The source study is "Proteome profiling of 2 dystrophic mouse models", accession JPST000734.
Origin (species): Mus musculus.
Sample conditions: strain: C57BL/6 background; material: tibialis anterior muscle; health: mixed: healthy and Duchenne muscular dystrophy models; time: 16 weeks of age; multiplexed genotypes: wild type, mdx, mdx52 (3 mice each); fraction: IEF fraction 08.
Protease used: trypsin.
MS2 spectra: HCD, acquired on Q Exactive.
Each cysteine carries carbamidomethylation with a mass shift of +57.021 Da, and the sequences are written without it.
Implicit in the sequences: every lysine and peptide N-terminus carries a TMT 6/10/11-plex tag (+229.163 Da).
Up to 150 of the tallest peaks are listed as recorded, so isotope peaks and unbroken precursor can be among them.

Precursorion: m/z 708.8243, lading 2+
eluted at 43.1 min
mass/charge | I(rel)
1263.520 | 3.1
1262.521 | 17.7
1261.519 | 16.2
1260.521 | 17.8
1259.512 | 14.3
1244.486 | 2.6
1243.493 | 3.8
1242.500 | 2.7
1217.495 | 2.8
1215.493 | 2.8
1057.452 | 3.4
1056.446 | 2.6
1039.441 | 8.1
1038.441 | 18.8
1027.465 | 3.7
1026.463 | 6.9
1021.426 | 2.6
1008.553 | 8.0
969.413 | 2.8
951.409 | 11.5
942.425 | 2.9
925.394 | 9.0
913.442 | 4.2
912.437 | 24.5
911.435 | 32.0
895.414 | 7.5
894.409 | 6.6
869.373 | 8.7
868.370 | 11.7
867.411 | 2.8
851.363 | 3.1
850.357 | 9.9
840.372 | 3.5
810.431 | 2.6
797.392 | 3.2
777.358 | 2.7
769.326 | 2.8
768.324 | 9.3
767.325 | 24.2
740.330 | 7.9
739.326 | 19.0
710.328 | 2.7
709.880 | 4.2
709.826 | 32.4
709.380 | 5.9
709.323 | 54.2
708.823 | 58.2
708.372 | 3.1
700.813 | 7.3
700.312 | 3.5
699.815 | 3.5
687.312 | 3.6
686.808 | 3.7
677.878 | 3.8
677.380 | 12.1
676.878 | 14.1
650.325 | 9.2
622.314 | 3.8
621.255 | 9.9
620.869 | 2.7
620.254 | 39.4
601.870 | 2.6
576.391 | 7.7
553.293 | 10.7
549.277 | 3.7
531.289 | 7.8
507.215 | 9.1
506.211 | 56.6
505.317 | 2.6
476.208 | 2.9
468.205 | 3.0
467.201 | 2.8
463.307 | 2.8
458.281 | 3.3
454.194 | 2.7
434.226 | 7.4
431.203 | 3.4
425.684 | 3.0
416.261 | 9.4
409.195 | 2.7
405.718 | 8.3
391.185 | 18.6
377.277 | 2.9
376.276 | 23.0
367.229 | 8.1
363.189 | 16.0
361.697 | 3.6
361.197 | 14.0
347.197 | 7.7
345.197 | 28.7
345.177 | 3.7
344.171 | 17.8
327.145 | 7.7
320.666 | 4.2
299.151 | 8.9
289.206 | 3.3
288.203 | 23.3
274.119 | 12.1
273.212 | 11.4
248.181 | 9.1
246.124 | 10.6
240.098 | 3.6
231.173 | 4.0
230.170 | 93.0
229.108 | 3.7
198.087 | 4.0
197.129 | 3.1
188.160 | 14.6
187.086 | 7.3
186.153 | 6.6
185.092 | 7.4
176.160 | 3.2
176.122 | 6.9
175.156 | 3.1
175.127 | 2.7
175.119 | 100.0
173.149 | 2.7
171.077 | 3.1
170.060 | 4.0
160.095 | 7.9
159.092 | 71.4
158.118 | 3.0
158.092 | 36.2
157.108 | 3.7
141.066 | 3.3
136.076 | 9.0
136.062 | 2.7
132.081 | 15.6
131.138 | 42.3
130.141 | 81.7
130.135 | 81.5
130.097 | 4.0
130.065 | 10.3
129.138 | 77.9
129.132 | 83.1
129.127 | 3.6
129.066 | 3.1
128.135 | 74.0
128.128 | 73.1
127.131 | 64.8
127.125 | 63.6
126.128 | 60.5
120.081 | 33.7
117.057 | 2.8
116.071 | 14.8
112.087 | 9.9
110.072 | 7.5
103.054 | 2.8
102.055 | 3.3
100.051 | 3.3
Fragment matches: none
ID: unidentified
Precursor neutral mass: 1415.634 Da